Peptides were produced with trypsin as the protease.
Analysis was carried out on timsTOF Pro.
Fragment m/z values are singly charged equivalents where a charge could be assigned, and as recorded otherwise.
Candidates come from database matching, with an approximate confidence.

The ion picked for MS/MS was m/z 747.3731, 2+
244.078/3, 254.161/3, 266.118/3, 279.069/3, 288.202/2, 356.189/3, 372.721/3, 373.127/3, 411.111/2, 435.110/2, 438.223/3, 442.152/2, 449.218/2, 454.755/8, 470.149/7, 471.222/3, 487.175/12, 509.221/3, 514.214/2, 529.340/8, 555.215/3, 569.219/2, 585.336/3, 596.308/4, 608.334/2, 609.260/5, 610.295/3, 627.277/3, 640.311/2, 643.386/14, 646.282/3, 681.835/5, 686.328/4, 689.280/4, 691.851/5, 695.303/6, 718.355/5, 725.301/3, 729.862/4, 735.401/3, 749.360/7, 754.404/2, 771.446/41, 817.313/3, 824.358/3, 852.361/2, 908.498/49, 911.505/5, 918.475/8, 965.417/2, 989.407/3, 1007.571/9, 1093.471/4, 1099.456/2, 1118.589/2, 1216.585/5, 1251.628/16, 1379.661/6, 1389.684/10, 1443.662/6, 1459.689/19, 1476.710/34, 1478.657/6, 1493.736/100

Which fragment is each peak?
[(288.202, "y2"), (356.189, "internal NQI"), (454.755, "y7^2"), (470.149, "b4-NH3"), (487.175, "b4"), (529.340, "y4"), (569.219, "b5-NH3"), (643.386, "y5"), (681.835, "y11-NH3^2"), (771.446, "y6"), (908.498, "y7"), (965.417, "b8"), (1007.571, "y8"), (1093.471, "b9"), (1118.589, "y9-H2O"), (1251.628, "y10"), (1493.736, "precursor")]

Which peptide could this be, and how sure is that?
NQDEVHQNQILR 99%

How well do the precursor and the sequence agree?
The computed m/z is 747.3764; the error is therefore -4.4 ppm.

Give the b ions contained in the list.
b4, b8 and b9.

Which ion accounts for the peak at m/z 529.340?
m/z 529.340 = y4; the last 4 residues (QILR), charge 1+.